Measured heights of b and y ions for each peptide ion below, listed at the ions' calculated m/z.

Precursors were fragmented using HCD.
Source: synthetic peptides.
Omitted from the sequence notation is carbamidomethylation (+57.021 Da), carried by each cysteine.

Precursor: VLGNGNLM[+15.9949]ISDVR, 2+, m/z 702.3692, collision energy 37
1) 175.119;240 <y1>
2) 213.160;170 <b2>
3) 270.181;60 <b3>
4) 274.187;999 <y2>
5) 384.224;10 <b4>
6) 389.214;60 <y3>
7) 476.246;190 <y4>
8) 555.289;10 <b6>
9) 589.330;230 <y5>
10) 736.366;160 <y6>
11) 849.450;90 <y7>
12) 963.493;40 <y8>
13) 1020.514;70 <y9>
14) 1134.557;20 <y10>
15) 1191.579;110 <y11>

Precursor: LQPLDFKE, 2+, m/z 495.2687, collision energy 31
1) 148.060;70 <y1>
2) 242.150;150 <b2>
3) 276.155;90 <y2>
4) 326.171;230 <y5++>
5) 339.203;20 <b3>
6) 374.697;999 <y6++>
7) 423.224;170 <y3>
8) 538.251;180 <y4>
9) 651.335;140 <y5>
10) 748.388;999 <y6>

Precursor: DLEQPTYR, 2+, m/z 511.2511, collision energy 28
1) 175.119;40 <y1>
2) 229.118;370 <b2>
3) 268.645;90 <y4++>
4) 338.182;40 <y2>
5) 358.161;150 <b3>
6) 397.196;20 <y6++>
7) 439.230;40 <y3>
8) 486.219;30 <b4>
9) 536.283;999 <y4>
10) 664.341;390 <y5>
11) 793.384;470 <y6>

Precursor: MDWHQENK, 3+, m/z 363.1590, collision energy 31
1) 147.113;500 <y1>
2) 261.156;500 <y2>
3) 328.162;809 <y5++>
4) 390.198;150 <y3>
5) 421.201;579 <y6++>
6) 478.715;450 <y7++>
7) 518.257;420 <y4>
8) 655.316;999 <y5>
9) 841.395;50 <y6>

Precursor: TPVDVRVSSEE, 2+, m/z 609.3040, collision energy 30
1) 148.060;179 <y1>
2) 199.108;307 <b2>
3) 277.103;38 <y2>
4) 298.176;141 <b3>
5) 364.135;51 <y3>
6) 413.203;102 <b4>
7) 427.740;26 <b8++>
8) 451.167;38 <y4>
9) 471.256;51 <b9++>
10) 510.254;38 <y9++>
11) 512.271;26 <b5>
12) 535.777;179 <b10++>
13) 558.780;999 <y10++>
14) 668.373;38 <b6>
15) 706.337;115 <y6>
16) 767.441;38 <b7>
17) 805.405;333 <y7>
18) 854.473;64 <b8>
19) 920.432;743 <y8>
20) 941.505;64 <b9>
21) 1019.500;538 <y9>
22) 1070.548;90 <b10>
23) 1116.553;102 <y10>